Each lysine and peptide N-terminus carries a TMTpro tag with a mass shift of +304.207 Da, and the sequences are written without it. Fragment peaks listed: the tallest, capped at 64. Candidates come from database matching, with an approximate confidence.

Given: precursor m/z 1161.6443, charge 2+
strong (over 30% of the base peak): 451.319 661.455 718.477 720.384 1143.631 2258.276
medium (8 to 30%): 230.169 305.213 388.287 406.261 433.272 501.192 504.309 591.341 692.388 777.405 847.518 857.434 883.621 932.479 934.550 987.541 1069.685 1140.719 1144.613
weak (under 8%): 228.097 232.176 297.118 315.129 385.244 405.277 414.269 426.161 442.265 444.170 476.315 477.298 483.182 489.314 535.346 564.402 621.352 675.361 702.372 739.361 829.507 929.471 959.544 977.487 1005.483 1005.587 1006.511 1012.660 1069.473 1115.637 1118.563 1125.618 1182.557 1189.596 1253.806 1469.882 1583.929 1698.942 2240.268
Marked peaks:
* 305.213 = cleaved tag
* 406.261 = b1
* 451.319 = y1
* 477.298 = b2
* 675.361 = b4-CH4SO
* 739.361 = b4
* 883.621 = y2
* 1005.483 = b7-CH4SO
* 1012.660 = y3
* 1069.473 = b7
* 1069.685 = y4
* 1118.563 = b8-CH4SO
* 1140.719 = y5
* 1182.557 = b8
* 1189.596 = b9-CH4SO
* 1253.806 = y6
* 1469.882 = y8
* 1583.929 = y9
* 1698.942 = y10
Possible sequences: {"TAM[Oxidation]DNSEIAGEKK": "99%"}
Mods: oxidation on M3; Elemental formula: C80[13C]21H171N19[15N]6O33S; Error: +0.9 ppm; Explained intensity: 28%; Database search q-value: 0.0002; Protein: MICOS complex subunit Mic60 (Immt, Q8CAQ8); Order not fixed by the main ion series: S6-E7

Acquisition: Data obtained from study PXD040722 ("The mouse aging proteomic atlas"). Sample organism: Mus musculus. The sample: strain: C57BL/6J; genotype: wild type; mixed in run: ages 6, 15, 24 and 30 months. Digested with trypsin. MS instrument: Orbitrap Fusion Lumos.